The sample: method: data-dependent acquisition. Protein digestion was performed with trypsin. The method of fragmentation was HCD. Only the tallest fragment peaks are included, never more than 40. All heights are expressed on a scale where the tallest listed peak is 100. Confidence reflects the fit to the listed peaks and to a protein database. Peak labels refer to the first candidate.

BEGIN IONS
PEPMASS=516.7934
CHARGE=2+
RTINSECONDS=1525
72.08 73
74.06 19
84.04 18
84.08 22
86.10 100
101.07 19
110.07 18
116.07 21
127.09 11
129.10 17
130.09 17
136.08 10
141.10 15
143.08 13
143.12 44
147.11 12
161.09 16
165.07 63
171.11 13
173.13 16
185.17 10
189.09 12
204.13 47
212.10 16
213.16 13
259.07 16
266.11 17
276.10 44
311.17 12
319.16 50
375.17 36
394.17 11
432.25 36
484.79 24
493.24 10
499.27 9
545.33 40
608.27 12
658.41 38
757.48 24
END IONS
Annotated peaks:
| m/z | ion |
|---|---|
| 147.11 | y1 +K |
| 319.16 | y2 +D(cam) |
| 432.25 | y3 +L |
| 545.33 | y4 +L |
| 658.41 | y5 +I |
| 757.48 | y6 +V |
| 276.10 | b2 +M(ox)Q |
| 375.17 | b3 +V |
| 129.10 | y1-H2O |
| 130.09 | y1-NH3 |
| 212.10 | b2-CH4SO |
| 259.07 | b2-NH3 |
| 311.17 | b3-CH4SO |
| 484.79 | p-CH4SO^2 |
| 185.17 | internal VI-CO |
| 213.16 | internal VI |
| 72.08 | immonium V |
| 84.04 | immonium Q-NH3 |
| 84.08 | immonium K-NH3 |
| 86.10 | immonium L/I |
| 101.07 | immonium Q |
Peptide call: M(ox)QVILLD(cam)K
Match confidence: 75%
Neutral mass: 1031.572 Da